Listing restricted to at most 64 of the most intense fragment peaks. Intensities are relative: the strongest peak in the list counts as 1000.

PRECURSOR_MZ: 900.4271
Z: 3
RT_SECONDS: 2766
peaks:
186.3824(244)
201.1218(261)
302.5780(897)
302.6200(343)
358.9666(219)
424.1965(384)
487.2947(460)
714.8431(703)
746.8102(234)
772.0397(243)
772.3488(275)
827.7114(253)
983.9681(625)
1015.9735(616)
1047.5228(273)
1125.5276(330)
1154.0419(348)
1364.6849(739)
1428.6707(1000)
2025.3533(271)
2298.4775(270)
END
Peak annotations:
- y4, 487.29
- y10, 1047.52
- y13 +PHM(+15.99), 1428.67
- y13^2, 714.84
- y20^2, 1015.97
- b2 +TV, 201.12
- y13-CH4SO, 1364.68
- y20-CH4SO^2, 983.97
Plausible peptides:
#1 TVQGPWGGGNAM(+15.99)VPHM(+15.99)SGTSIDAQIR 60%
#2 other 40%
Precursor neutral mass: 2698.259 Da

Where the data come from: Species: Aspergillus brasiliensis CBS 101740. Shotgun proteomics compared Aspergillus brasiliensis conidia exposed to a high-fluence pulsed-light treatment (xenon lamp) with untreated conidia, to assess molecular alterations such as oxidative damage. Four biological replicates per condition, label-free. The sample: strain: CBS 101740; material: conidia; treatment: untreated control; dose: 0 J/cm2. enzyme=trypsin. Run on Q Exactive HF.